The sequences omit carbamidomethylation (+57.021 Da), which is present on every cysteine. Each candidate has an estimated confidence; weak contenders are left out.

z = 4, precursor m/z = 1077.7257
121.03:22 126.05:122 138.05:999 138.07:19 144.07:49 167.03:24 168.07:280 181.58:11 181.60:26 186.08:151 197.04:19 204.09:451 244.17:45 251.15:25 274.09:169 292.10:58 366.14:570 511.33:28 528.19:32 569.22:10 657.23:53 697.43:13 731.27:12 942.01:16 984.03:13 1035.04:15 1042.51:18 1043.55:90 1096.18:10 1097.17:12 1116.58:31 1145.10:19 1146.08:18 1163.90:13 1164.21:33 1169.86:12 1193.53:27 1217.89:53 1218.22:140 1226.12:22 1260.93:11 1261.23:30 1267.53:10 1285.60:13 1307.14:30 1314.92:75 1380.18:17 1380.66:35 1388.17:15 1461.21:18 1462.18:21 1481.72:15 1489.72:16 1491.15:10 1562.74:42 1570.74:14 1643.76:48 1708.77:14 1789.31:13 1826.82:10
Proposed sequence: LHINHNN(+2424.87)LTESVGPLPK
Confidence in the match: 90%
Molecular formula: C176H287N31O92; Theoretical neutral mass: 4306.8732 Da; Mass error: +0.1 ppm; Matched intensity: 75%; Bond coverage: 4 of 16; Protein: Lumican (LUM, P51884); Location: 121-137; Organism: Homo sapiens; Stretches of unproven order: L1-H2, I3-E10, S11-V12, G13-L15, P16-K17
Fragment assignments: 138.05 [HexNAc fragment]; 144.07 [HexNAc fragment]; 168.07 [HexNAc-2H2O]; 186.08 [HexNAc-H2O]; 204.09 [HexNAc]; 244.17 [y2]; 251.15 [b2]; 274.09 [NeuAc-H2O]; 292.10 [NeuAc]; 366.14 [HexHexNAc]; 511.33 [y5]; 528.19 [Hex2HexNAc]; 657.23 [HexHexNAcNeuAc]; 697.43 [y7]; 942.01 [Y0++]; 1043.55 [Y1++]; 1116.58 [Y1+Fuc++]; 1145.10 [Y2++]; 1226.12 [Y3++]; 1307.14 [Y4++]; 1388.17 [Y5++]

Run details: The sample under study is from Homo sapiens. Recorded for this sample: material: sural nerve tissue, fresh frozen; extract: RIPA buffer then 8 M urea, Bullet Blender; dose: 10000 µg tissue. Proteins were proteolysed with trypsin. Mass spectrometer: Orbitrap Eclipse. Fragmentation method: HCD.